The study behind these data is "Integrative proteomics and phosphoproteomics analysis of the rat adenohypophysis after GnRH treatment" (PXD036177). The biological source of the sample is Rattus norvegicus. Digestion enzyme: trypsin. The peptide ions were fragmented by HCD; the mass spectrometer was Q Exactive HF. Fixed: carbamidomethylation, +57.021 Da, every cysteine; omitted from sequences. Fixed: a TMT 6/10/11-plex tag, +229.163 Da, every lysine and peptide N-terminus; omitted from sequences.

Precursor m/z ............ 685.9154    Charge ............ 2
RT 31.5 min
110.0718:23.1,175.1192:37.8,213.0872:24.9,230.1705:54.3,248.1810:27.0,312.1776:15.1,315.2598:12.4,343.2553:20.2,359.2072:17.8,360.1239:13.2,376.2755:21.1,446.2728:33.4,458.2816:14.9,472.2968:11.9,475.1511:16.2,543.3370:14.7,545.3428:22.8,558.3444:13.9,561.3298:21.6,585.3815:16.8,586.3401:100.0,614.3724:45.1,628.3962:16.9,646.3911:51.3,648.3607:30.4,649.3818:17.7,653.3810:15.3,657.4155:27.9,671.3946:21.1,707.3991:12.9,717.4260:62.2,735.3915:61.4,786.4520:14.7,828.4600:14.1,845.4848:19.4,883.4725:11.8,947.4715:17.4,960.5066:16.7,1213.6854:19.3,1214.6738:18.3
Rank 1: EILHCLK - high
Calculated mass: 1369.8157 Da | Mass error: +0.4 ppm | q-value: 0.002 | Taxon: Rattus norvegicus | Observed mass: 1369.816 Da | Residues the ladder does not order: C5-L6
Marked peaks:
* 110.0718 = imm. H
* 230.1705 = intact tag
* 359.2072 = b1
* 376.2755 = y1
* 472.2968 = b2
* 585.3815 = b3
* 649.3818 = y3
* 786.4520 = y4